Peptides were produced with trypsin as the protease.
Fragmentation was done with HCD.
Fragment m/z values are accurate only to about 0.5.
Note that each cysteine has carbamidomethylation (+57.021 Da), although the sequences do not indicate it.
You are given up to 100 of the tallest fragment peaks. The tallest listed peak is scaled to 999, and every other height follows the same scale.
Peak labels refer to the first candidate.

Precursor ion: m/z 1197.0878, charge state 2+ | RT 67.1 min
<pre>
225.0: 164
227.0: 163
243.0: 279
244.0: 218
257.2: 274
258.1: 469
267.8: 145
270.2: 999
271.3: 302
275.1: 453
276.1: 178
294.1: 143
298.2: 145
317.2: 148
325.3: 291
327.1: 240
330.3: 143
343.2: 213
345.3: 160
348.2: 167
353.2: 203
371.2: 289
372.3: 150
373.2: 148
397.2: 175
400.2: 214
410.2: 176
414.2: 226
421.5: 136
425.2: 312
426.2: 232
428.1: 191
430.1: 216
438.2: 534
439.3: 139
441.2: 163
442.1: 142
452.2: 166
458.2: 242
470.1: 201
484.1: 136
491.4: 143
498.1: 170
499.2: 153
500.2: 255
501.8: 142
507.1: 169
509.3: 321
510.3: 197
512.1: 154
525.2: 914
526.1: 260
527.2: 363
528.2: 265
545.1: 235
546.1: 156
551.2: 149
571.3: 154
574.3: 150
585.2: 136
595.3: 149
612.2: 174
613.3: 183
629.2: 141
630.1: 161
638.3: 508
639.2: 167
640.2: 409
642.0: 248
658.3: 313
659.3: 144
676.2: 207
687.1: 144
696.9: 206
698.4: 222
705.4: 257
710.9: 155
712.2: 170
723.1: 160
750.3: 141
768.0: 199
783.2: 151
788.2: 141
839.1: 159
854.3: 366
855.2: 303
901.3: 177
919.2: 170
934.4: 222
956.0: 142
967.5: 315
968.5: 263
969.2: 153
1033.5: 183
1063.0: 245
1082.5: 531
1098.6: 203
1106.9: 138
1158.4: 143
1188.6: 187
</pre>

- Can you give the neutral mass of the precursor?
  2392.161 Da; that is (m/z − 1.00728) times 2.

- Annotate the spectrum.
  275.1 is y2, 438.2 is y3, 525.2 is y4, 638.3 is y5, 854.3 is y7, 967.5 is y8, 1082.5 is y9, 270.2 is b3, 458.2 is b5, 545.1 is b6, 658.3 is b7, 1033.5 is b12, 257.2 is y2-H2O, 750.3 is y6-NH3, 527.2 is b6-H2O, 901.3 is b10-H2O, 439.3 is y3 13C, 526.1 is y4 13C, 639.2 is y5 13C, 659.3 is b7 13C

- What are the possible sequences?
  LGVMGSLGGFGGMFDLSELSYQK
Conf.: near certain

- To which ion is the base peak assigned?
  m/z 270.2 is identified as b3, representing the first 3 residues (LGV), charge 1+.

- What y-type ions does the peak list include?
  y2, y3, y4, y5, y7, y8 and y9.

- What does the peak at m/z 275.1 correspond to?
  The annotation at m/z 275.1 is y2, which stands for the last 2 residues (QK), charge 1+.

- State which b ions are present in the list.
  b3, b5, b6, b7 and b12.